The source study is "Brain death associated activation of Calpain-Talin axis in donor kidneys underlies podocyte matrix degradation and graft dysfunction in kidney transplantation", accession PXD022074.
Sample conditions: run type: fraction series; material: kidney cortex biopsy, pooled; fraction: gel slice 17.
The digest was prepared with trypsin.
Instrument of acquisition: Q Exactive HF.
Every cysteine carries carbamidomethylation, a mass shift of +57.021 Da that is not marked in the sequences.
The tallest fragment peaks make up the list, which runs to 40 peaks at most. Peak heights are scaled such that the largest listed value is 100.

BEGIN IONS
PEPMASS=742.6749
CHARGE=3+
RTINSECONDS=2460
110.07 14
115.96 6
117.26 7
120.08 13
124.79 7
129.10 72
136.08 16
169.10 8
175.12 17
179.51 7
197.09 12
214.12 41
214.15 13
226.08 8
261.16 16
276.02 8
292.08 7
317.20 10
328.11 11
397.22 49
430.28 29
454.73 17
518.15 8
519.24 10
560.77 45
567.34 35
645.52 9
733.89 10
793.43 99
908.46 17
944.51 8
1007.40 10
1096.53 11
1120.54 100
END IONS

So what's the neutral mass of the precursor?
By the relation M = (m/z − 1.00728) × 3, M is 2225.003 Da.

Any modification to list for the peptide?
No, none.

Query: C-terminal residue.
R = arginine.

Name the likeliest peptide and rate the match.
{"VNQDMCMKVPDDPEHLAAR": "very high"}

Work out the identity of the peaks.
110.07: imm. H
175.12: y1
197.09: b2-NH3
214.12: b2
292.08: internal MC
317.20: y3
328.11: internal PDD
397.22: y7^2
430.28: y4
454.73: y8^2
519.24: internal CMKV
560.77: y10^2
567.34: y5
793.43: y7
908.46: y8
1007.40: b8
1120.54: y10

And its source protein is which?
Lambda-crystallin homolog (CRYL1, Q9Y2S2), residues 280 to 298.

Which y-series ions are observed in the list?
y1, y3, y4, y5, y7, y8 and y10.